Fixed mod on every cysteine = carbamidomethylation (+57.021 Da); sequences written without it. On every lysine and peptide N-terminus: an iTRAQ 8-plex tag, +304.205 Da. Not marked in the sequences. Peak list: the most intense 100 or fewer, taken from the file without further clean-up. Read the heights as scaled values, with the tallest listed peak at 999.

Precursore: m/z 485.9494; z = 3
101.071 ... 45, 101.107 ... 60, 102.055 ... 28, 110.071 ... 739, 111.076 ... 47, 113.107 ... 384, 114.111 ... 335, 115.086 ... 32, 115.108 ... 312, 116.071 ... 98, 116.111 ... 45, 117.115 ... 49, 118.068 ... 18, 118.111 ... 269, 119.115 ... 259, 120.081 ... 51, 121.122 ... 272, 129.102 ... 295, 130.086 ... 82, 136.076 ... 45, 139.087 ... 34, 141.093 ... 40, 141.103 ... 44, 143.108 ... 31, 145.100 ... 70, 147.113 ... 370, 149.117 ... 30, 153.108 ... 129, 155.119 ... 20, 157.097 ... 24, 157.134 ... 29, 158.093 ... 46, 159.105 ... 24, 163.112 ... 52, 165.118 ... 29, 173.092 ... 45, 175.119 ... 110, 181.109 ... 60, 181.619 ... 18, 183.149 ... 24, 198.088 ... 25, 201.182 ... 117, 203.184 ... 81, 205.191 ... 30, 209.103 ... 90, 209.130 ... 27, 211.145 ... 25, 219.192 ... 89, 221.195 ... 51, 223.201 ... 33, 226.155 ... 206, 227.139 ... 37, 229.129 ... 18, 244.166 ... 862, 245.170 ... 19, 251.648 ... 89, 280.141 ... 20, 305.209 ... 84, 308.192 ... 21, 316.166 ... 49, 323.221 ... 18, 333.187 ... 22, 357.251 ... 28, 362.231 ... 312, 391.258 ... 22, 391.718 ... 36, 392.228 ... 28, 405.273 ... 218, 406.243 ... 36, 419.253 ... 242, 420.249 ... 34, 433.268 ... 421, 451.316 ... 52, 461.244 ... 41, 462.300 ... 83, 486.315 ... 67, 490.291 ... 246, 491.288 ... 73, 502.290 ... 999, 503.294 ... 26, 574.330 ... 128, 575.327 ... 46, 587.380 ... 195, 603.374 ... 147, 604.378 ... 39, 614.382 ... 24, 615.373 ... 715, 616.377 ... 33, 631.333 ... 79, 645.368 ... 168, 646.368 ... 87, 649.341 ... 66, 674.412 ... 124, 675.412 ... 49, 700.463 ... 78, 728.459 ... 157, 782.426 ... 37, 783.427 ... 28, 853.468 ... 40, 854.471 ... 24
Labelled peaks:
101.071: immonium Q
110.071: immonium H
111.076: immonium H 13C
113.107: reporter ion
114.111: reporter ion
115.108: reporter ion
116.111: reporter ion
117.115: reporter ion
118.111: reporter ion
119.115: reporter ion
121.122: reporter ion
158.093: y1-NH3
175.119: y1
229.129: y2-NH3
280.141: internal AHA
305.209: intact tag
316.166: y3-NH3
333.187: y3
391.258: a1
391.718: y7(2+)
406.243: b5(2+)
419.253: b1
461.244: y4
462.300: a2
490.291: b2
574.330: y5
603.374: b3
604.378: b3 13C
645.368: y6
646.368: y6 13C
674.412: b4
675.412: b4 13C
782.426: y7
783.427: y7 13C
853.468: y8
854.471: y8 13C
Suggested sequence: NALAHALQSAR - 99%
Modified residues: only the fixed ones; Mass error: +0.2 ppm; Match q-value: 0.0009; Residues whose order the peaks leave open: S9-A10

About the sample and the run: The sample material stems from Capra hircus. Recorded for this sample: strain: Anhui white goat; material: ovary; itraq mix: prepubertal and pubertal ovaries. Digestion protease: trypsin. Note that the instrument was Q Exactive HF.